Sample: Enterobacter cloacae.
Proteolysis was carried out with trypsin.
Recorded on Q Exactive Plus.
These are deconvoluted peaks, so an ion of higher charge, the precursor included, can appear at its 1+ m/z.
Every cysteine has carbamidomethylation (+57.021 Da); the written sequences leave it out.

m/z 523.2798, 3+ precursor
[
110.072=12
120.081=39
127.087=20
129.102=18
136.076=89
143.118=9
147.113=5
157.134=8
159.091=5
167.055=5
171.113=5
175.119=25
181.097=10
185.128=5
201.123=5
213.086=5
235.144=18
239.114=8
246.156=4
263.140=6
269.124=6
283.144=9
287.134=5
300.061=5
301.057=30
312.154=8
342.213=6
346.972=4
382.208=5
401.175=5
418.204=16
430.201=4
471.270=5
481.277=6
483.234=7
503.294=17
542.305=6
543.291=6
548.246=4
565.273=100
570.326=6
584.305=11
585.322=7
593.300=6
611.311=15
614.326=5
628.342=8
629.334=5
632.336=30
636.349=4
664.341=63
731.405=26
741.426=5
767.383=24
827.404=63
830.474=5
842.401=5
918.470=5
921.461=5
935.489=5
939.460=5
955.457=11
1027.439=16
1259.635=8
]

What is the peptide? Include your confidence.
VAK(carb)SAAGIYVFNER
How sure: 0.90

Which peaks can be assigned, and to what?
120.081 [imm F] | 136.076 [imm Y] | 143.118 [a2] | 171.113 [b2] | 175.119 [y1] | 235.144 [internal YV-CO] | 263.140 [internal YV] | 283.144 [y4++] | 287.134 [y2-NH3] | 342.213 [b3] | 401.175 [y3-NH3] | 418.204 [y3] | 548.246 [y4-NH3] | 565.273 [y4] | 611.311 [b7-NH3] | 628.342 [b7] | 664.341 [y5] | 741.426 [b8] | 827.404 [y6]

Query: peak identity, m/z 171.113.
That's b2 at m/z 171.113, in other words the first 2 residues (VA), charge 1+.

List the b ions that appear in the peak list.
b2, b3, b7 and b8.

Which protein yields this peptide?
Oxygen-insensitive NAD(P)H nitroreductase (nfsB, A0A7H8UKH5), residues 60 to 73.

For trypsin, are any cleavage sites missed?
No, none.